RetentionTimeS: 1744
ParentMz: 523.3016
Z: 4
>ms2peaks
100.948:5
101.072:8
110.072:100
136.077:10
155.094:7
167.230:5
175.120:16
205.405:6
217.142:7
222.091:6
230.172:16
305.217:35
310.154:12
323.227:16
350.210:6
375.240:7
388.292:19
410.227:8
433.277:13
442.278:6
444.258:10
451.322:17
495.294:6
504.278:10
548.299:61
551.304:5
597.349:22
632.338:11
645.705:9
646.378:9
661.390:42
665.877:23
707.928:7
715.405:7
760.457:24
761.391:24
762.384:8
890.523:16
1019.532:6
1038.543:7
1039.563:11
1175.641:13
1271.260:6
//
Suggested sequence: (+304.21)-QDLVHK(+304.21)EQELSR
Confidence in the match: 0.99
Runners-up: -
Mods: a TMTpro tag on the N-terminus and a TMTpro tag on K6 | Mass error: -0.2 ppm | Bonds covered: 10 of 11 | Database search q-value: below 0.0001 | From protein: F-box only protein 41 (Fbxo41, Q6NS60) | Residues: 286-297 | Measured neutral mass: 2089.177 Da | Order taken from the database: L10-S11
Fragment annotation:
imm(Q)	101.072
imm(H)	110.072
y1	175.120
cleaved tag	305.217
y3	375.240
b1	433.277
y8³⁺	444.258
y4	504.278
b2	548.299
y7²⁺	597.349
y5	632.338
b3	661.390
y8²⁺	665.877
y9²⁺	715.405
b4	760.457
y6	761.391

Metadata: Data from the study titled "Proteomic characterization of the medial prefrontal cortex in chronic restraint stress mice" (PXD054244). organism=Mus musculus. Conditions of this sample: material: medial prefrontal cortex. Digestion of the proteins employed trypsin. MS instrument: Orbitrap Fusion Lumos.